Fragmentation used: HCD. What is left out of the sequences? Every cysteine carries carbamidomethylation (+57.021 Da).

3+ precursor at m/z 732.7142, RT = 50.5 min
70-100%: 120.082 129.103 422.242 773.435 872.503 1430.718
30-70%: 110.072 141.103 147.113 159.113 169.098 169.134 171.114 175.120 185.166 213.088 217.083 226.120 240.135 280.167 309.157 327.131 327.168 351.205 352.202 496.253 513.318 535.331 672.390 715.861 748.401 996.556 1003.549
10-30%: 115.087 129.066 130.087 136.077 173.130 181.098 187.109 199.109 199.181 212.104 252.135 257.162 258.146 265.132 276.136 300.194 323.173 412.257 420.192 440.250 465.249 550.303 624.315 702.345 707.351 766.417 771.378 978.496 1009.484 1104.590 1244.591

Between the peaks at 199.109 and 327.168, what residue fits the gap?
Gap: 128.059 | Match: glutamine (Q) | Residue mass: 128.059

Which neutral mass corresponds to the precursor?
In daltons, 2195.121, from (m/z − 1.00728) × 3.

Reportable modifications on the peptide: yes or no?
No, there is none to report.

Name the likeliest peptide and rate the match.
{"TPQPAASLPDNTMVTHLFQK": "99%"}

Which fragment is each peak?
110.072: imm. H
120.082: imm. F
129.103: y1-H2O
130.087: y1-NH3
141.103: internal PA-CO
147.113: y1
169.098: internal PA
171.114: a2
181.098: b2-H2O
199.109: b2
213.088: internal PD
226.120: internal PQ
240.135: internal PAA
257.162: y2-H2O
258.146: y2-NH3
276.136: internal FQ
309.157: b3-H2O
323.173: internal PQP
327.131: internal PDN
327.168: b3
352.202: internal THL
422.242: y3
440.250: internal PAASL
465.249: internal PQPAA
535.331: y4
672.390: y5
707.351: y12-NH3 2+
715.861: y12 2+
748.401: b8-H2O
766.417: b8
773.435: y6
872.503: y7
978.496: b10
1003.549: y8
1104.590: y9
1430.718: y12

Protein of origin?
Serine/threonine-protein phosphatase 6 regulatory subunit 2 (PPP6R2, O75170), residues 430 to 449.

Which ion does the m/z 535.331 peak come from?
The m/z 535.331 peak is y4, meaning the last 4 residues (LFQK), charge 1+.